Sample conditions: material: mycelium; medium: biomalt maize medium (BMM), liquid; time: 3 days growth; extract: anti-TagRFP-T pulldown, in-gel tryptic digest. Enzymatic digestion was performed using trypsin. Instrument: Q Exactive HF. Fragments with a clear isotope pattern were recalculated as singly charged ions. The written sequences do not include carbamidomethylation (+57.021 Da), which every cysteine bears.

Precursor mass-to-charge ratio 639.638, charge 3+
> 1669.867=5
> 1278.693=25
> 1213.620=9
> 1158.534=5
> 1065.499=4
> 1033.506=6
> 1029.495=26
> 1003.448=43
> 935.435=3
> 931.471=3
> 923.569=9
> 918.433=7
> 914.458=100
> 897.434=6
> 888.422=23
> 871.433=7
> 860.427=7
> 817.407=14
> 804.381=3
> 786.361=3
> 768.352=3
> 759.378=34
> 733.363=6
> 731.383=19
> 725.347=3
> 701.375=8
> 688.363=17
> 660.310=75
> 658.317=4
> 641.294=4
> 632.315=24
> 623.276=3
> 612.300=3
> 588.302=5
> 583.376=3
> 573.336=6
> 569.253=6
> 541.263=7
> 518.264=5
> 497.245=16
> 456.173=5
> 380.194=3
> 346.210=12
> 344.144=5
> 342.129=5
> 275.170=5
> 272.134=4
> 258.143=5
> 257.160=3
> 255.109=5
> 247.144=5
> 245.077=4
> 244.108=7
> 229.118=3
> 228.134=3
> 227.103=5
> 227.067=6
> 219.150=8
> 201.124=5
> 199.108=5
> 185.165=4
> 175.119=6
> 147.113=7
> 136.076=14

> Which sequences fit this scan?
  DRPAGYVEDPEDNIAQK - almost certain, 99%

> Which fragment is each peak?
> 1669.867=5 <?>
> 1278.693=25 <?>
> 1213.620=9 <?>
> 1158.534=5 <y10+>
> 1065.499=4 <?>
> 1033.506=6 <?>
> 1029.495=26 <y9+>
> 1003.448=43 <b9+>
> 935.435=3 <?>
> 931.471=3 <?>
> 923.569=9 <?>
> 918.433=7 <?>
> 914.458=100 <y8+>
> 897.434=6 <y8-NH3+>
> 888.422=23 <b8+>
> 871.433=7 <?>
> 860.427=7 <a8+>
> 817.407=14 <y7+>
> 804.381=3 <?>
> 786.361=3 <?>
> 768.352=3 <?>
> 759.378=34 <b7+>
> 733.363=6 <?>
> 731.383=19 <a7+>
> 725.347=3 <?>
> 701.375=8 <?>
> 688.363=17 <y6+>
> 660.310=75 <b6+>
> 658.317=4 <?>
> 641.294=4 <?>
> 632.315=24 <a6+>
> 623.276=3 <?>
> 612.300=3 <?>
> 588.302=5 <?>
> 583.376=3 <?>
> 573.336=6 <y5+>
> 569.253=6 <internal-PEDNI>
> 541.263=7 <?>
> 518.264=5 <?>
> 497.245=16 <b5+>
> 456.173=5 <internal-PEDN>
> 380.194=3 <b7++>
> 346.210=12 <y3+>
> 344.144=5 <internal-VED>
> 342.129=5 <internal-EDP>
> 275.170=5 <y2+>
> 272.134=4 <b2+>
> 258.143=5 <y2-NH3+>
> 257.160=3 <y2-H2O+>
> 255.109=5 <b2-NH3+>
> 247.144=5 <?>
> 245.077=4 <internal-ED>
> 244.108=7 <?>
> 229.118=3 <internal-VE>
> 228.134=3 <internal-NI>
> 227.103=5 <internal-PE>
> 227.067=6 <internal-ED-H2O>
> 219.150=8 <?>
> 201.124=5 <internal-VE-CO>
> 199.108=5 <internal-PE-CO>
> 185.165=4 <?>
> 175.119=6 <?>
> 147.113=7 <y1+>
> 136.076=14 <imm. Y>

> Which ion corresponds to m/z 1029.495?
Peak m/z 1029.495 -> y9+: the last 9 residues (DPEDNIAQK), charge 1+.

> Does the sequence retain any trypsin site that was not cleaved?
Count: 0.

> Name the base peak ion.
The peak at m/z 914.458 is the ion y8+, which here means the last 8 residues (PEDNIAQK), charge 1+.

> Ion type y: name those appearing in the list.
y1, y2, y3, y5, y6, y7, y8, y9 and y10.